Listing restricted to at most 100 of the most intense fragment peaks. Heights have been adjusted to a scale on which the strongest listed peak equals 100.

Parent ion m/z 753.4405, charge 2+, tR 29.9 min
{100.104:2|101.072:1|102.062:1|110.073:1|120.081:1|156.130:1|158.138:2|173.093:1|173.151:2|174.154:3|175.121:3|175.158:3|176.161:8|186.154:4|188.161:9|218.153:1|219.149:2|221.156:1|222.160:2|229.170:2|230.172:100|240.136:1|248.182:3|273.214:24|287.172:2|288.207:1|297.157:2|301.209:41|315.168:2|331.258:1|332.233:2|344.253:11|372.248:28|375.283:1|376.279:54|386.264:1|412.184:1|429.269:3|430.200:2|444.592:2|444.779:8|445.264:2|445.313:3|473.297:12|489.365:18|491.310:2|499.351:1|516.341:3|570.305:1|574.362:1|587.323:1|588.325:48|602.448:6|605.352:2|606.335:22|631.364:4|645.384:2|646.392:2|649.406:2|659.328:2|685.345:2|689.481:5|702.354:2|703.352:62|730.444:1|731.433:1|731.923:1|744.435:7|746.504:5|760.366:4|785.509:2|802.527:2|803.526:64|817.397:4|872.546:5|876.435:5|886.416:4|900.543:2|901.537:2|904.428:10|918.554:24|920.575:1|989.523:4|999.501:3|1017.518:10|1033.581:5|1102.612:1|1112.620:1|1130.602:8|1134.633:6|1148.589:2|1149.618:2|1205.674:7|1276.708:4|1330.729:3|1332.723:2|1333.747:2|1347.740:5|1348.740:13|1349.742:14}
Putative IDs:
  [+229.1629]-AATDN[+0.9840]GGSLIK[+229.1629] (confident, 99%)
Modified residues: a TMT 6/10/11-plex tag on the N-terminus, deamidation on N5 and a TMT 6/10/11-plex tag on K11
Monoisotopic mass: 1504.8503 Da
Precursor error: +10.7 ppm
Share of listed intensity explained: 75%
Observed mass: 1504.866 Da
Peak identities:
mz,ion
230.172,cleaved tag
803.526,y6
703.352,b5
376.279,y1
588.325,b4
301.209,b1
372.248,b2
273.214,a1
918.554,y7
489.365,y2
473.297,b3
344.253,a2
904.428,b8
1017.518,b9
1130.602,b10
744.435,precursor-18^2
1205.674,y10
1134.633,y9
602.448,y3
1033.581,y8
746.504,y5
876.435,a8
689.481,y4
886.416,b8-18
989.523,a9
817.397,b7
999.501,b9-18
685.345,b5-18
315.168,GGSL internal
785.509,y6-18
900.543,y7-18
173.093,AT internal

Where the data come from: Protease for the digest: trypsin. The fragments were produced by HCD.